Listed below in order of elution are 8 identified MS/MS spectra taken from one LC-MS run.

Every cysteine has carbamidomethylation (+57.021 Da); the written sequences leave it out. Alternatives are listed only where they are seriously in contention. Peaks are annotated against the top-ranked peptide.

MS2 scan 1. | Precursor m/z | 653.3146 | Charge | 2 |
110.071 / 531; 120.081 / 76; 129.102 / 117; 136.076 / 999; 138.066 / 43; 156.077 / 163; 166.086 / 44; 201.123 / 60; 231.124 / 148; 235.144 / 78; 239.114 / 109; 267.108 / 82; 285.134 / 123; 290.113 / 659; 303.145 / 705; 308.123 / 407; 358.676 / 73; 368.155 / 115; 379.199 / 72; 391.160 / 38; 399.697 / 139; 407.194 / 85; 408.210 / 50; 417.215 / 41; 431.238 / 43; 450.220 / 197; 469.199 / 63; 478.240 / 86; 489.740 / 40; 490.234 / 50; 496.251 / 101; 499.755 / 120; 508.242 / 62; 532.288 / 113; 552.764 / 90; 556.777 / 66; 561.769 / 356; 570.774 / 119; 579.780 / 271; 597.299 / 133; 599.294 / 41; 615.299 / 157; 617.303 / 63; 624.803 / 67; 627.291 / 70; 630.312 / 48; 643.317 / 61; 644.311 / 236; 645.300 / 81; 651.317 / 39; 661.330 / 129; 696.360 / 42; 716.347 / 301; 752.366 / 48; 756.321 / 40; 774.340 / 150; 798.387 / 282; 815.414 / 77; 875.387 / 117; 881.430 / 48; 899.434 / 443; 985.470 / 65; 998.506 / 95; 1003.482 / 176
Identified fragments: 166.09: y1; 303.15: y2; 431.24: y3; 532.29: y4; 661.33: y5; 798.39: y6; 399.70: y6(2+); 899.43: y7; 450.22: y7(2+); 998.51: y8; 499.76: y8(2+); 624.80: y10(2+); 308.12: b3; 407.19: b4; 508.24: b5; 645.30: b6; 774.34: b7; 875.39: b8; 1003.48: b9; 570.77: b10(2+); 285.13: y2-18; 643.32: y5-18; 881.43: y7-18; 290.11: b3-18; 490.23: b5-18; 627.29: b6-18; 985.47: b9-18; 561.77: b10-18(2+); 379.20: a4; 617.30: a6; 644.31: precursor-18(2+); 201.12: int(VT); 239.11: int(TH); 267.11: int(HE); 368.16: int(THE); 469.20: int(THET); 496.25: int(HETK); 110.07: immonium H; 120.08: immonium F; 136.08: immonium Y
Interpretation: GSYVTHETKHF
Probability: 0.99
Other contenders: none close

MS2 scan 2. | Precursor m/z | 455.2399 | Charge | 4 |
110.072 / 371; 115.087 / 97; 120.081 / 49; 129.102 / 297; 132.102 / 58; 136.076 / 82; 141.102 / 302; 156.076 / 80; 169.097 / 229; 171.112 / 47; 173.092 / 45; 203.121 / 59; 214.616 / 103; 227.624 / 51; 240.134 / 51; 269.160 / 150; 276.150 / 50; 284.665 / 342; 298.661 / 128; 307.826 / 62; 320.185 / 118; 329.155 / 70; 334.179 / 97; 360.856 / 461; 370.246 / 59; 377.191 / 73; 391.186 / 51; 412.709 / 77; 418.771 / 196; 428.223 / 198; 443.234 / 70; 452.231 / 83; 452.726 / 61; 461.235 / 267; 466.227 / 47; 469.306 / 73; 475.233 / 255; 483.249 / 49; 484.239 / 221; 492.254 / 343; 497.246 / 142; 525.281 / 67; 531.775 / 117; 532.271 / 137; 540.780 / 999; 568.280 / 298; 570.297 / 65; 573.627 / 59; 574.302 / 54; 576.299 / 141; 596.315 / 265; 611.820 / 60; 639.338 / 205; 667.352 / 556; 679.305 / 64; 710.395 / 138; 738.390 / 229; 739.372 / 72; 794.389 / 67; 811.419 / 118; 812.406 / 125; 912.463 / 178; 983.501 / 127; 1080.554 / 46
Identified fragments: 132.10: y1; 269.16: y2; 811.42: y7; 912.46: y8; 983.50: y9; 492.25: y9(2+); 1080.55: y10; 540.78: y10(2+); 360.86: y10(3+); 576.30: y11(2+); 611.82: y12(2+); 377.19: y15(4+); 573.63: y17(3+); 428.22: b4; 214.62: b4(2+); 525.28: b5; 596.32: b6; 298.66: b6(2+); 667.35: b7; 334.18: b7(2+); 738.39: b8; 794.39: y7-17; 483.25: y9-18(2+); 531.78: y10-18(2+); 532.27: y10-17(2+); 129.10: a2; 710.40: a8; 141.10: int(PA-28); 169.10: int(PA); 173.09: int(AT); 240.13: int(PAA); 329.16: int(GRD); 110.07: immonium H
Interpretation: VGRDPAAAPATGNRNTHL
Probability: 0.99
Other contenders: none close

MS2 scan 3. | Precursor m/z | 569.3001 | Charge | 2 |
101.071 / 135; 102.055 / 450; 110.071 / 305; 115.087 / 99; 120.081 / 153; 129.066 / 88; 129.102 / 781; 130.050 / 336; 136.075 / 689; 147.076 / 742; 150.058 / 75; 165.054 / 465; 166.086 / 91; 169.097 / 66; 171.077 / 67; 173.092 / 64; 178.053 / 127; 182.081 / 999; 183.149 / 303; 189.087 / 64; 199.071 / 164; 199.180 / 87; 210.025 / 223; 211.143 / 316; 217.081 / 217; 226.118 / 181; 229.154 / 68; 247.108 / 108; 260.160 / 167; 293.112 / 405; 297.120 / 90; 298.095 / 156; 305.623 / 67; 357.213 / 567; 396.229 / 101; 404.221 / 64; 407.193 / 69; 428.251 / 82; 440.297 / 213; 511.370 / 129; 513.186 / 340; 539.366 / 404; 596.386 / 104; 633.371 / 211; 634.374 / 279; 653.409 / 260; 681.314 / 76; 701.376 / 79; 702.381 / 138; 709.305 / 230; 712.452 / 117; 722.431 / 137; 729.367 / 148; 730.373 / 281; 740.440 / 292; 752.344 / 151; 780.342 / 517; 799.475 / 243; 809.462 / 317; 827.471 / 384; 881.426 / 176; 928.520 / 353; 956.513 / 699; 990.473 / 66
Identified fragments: 182.08: y1; 440.30: b4; 539.37: b5; 596.39: b6; 653.41: b7; 740.44: b8; 827.47: b9; 956.51: b10; 293.11: y2-18; 722.43: b8-18; 809.46: b9-18; 511.37: a5; 799.48: a9; 928.52: a10; 102.06: immonium E; 136.08: immonium Y
Interpretation: ARVIVGGSSEY
Probability: 0.99
Other contenders: none close

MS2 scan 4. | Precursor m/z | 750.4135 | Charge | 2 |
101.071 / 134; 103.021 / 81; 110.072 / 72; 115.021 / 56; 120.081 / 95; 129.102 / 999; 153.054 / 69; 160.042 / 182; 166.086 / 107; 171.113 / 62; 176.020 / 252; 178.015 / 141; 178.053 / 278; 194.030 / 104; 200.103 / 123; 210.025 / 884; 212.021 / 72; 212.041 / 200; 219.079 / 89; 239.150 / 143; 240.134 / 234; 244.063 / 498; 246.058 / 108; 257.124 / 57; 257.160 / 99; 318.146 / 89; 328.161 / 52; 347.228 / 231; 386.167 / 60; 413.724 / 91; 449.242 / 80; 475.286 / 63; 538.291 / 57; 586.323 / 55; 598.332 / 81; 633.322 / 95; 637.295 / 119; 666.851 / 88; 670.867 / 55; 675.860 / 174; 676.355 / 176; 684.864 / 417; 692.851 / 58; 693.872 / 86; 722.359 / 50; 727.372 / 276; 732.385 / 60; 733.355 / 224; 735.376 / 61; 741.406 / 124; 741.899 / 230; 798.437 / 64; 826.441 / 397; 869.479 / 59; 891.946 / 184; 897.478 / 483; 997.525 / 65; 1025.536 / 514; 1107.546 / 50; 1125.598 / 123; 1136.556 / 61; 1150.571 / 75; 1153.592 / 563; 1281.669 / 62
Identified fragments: 347.23: y3; 475.29: y4; 598.33: b5; 727.37: b6; 826.44: b7; 413.72: b7(2+); 897.48: b8; 449.24: b8(2+); 1025.54: b9; 1153.59: b10; 684.86: b12(2+); 586.32: y5-17; 675.86: b12-18(2+); 676.36: b12-17(2+); 869.48: a8; 1125.60: a10; 741.41: precursor-18(2+); 741.90: precursor-17(2+); 328.16: int(AQQ); 101.07: immonium Q
Interpretation: RLQAEEVAQQKSL
Probability: 0.99
Other contenders: none close

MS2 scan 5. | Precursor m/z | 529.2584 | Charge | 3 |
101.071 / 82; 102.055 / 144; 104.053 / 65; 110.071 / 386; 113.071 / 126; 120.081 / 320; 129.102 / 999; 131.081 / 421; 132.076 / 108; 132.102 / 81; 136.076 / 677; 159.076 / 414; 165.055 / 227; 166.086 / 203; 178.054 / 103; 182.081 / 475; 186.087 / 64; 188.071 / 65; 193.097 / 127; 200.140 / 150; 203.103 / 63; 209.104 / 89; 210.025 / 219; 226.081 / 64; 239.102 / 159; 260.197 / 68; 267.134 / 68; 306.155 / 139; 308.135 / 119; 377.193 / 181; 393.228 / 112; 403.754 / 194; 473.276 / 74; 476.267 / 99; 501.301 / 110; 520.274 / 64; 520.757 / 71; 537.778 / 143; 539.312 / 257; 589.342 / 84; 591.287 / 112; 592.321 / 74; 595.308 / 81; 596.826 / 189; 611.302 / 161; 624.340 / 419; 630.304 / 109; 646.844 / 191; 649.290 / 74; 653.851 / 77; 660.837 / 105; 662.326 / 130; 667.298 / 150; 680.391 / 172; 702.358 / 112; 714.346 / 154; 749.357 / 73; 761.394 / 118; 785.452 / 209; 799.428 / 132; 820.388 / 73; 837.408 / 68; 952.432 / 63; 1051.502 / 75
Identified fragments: 182.08: y1; 239.10: y2; 667.30: y6; 837.41: y8; 952.43: y9; 1051.50: y10; 630.30: y12(2+); 714.35: y14(2+); 159.08: b2; 749.36: b8; 820.39: b9; 649.29: y6-18; 131.08: a2; 306.16: int(PAH); 377.19: int(PAHA); 591.29: int(PAHAVD); 110.07: immonium H; 136.08: immonium Y
Interpretation: ASPAHAVDAVKNADGY
Probability: 0.99
Other contenders: none close

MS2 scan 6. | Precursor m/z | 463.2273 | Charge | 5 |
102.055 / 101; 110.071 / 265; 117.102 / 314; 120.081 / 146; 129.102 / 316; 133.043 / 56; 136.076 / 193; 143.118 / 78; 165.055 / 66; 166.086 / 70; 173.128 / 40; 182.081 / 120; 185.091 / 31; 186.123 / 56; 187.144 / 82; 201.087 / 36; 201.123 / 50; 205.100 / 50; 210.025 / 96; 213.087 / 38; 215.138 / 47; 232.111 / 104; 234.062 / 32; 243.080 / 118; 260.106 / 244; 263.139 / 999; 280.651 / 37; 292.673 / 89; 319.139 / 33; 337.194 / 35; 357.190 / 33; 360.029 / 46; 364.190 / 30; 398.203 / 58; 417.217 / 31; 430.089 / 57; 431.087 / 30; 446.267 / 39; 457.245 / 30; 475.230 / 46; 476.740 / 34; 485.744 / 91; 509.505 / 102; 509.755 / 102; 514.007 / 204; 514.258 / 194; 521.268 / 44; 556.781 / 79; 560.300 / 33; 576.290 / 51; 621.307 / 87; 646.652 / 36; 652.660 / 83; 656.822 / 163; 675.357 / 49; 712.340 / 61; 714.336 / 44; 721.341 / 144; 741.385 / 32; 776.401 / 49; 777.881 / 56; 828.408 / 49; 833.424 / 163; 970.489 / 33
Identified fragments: 182.08: y1; 319.14: y2; 576.29: y4; 675.36: y5; 776.40: y6; 833.42: y7; 417.22: y7(2+); 970.49: y8; 485.74: y8(2+); 521.27: y9(2+); 556.78: y10(2+); 621.31: y11(2+); 656.82: y12(2+); 721.34: y13(2+); 777.88: y14(2+); 828.41: y15(2+); 652.66: y18(3+); 260.11: b2; 476.74: y8-18(2+); 712.34: y13-18(2+); 232.11: a2; 398.20: int(PDGK); 102.06: immonium E; 110.07: immonium H; 133.04: immonium C(cam); 136.08: immonium Y
Interpretation: VCPDGKTIEAEAAHGTVTRHY
Probability: 0.99
Other contenders: none close

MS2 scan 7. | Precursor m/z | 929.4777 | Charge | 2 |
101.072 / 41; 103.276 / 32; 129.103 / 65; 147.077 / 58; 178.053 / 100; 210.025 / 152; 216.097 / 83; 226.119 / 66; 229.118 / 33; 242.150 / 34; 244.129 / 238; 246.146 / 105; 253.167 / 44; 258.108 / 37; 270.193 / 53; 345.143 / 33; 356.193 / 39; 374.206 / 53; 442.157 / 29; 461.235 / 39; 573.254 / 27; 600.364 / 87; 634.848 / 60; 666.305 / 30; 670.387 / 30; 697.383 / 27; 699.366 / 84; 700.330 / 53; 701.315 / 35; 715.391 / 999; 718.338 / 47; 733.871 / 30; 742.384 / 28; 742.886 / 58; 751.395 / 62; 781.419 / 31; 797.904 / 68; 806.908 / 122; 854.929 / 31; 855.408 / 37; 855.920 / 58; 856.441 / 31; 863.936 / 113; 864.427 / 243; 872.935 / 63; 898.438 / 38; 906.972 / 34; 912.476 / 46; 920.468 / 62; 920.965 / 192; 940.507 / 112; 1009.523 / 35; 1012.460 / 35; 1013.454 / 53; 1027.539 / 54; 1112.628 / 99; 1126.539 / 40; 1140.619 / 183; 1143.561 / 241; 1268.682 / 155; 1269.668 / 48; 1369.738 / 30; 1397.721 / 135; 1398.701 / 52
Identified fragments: 246.15: y2; 374.21: y3; 461.24: y4; 718.34: y6; 1143.56: y10; 872.94: y15(2+); 270.19: b2; 600.36: b5; 715.39: b6; 940.51: b8; 1027.54: b9; 1140.62: b10; 1268.68: b11; 634.85: b11(2+); 1397.72: b12; 699.37: b12(2+); 742.89: b13(2+); 806.91: b14(2+); 863.94: b15(2+); 229.12: y2-17; 356.19: y3-18; 573.25: y5-17; 700.33: y6-18; 701.32: y6-17; 1126.54: y10-17; 864.43: y15-17(2+); 253.17: b2-17; 697.38: b6-18; 1009.52: b9-18; 733.87: b13-18(2+); 797.90: b14-18(2+); 854.93: b15-18(2+); 855.41: b15-17(2+); 1112.63: a10; 1369.74: a12; 920.47: precursor-18(2+); 920.97: precursor-17(2+); 216.10: int(QS); 226.12: int(PQ); 242.15: int(IQ); 258.11: int(QE); 345.14: int(QES); 101.07: immonium Q
Interpretation: LRKMADPQSIQESQNL
Probability: 0.99
Other contenders: none close

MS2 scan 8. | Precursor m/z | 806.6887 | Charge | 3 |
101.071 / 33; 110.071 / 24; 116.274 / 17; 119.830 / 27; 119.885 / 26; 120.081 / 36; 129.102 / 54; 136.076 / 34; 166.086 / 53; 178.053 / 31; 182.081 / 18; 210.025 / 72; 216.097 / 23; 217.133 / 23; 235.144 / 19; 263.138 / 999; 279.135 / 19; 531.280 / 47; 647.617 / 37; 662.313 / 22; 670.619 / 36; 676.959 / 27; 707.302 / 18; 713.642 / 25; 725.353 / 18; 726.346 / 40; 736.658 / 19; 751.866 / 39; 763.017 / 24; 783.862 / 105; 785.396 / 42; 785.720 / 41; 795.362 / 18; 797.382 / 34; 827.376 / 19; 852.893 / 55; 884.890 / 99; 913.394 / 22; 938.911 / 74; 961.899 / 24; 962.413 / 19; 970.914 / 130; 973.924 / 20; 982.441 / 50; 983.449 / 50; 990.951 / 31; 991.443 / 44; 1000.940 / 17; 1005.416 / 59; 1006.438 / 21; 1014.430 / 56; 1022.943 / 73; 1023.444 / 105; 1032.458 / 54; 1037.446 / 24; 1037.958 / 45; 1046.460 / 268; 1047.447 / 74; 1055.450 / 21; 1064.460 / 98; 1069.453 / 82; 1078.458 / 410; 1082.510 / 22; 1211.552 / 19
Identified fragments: 166.09: y1; 263.14: y2; 662.31: b10(2+); 726.35: b11(2+); 783.86: b12(2+); 827.38: b13(2+); 884.89: b14(2+); 913.39: b15(2+); 970.91: b16(2+); 1014.43: b17(2+); 1078.46: b18(2+); 961.90: b16-18(2+); 1005.42: b17-18(2+); 1069.45: b18-18(2+); 216.10: int(SQ); 101.07: immonium Q; 120.08: immonium F
Interpretation: RRCKLEEM[+15.9949]GFQDSDGDSQPF
Probability: 0.99
Other contenders: none close

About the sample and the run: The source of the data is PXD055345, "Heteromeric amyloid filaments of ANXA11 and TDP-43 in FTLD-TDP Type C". The sample was prepared from Homo sapiens. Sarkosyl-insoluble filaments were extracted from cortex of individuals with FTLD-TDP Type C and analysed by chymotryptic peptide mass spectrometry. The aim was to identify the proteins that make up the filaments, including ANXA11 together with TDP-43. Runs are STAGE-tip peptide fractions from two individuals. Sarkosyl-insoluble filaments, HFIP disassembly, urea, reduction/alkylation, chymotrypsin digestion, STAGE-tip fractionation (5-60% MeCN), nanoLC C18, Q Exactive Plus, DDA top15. Experimental condition: material: prefrontal cortex, sarkosyl-insoluble filament extract; clinical group: FTLD-TDP type C; extract: sarkosyl-insoluble, chymotrypsin digest; fraction: 2. The sample was digested using chymotrypsin. Fragment spectra were generated by HCD and measured on Q Exactive Plus.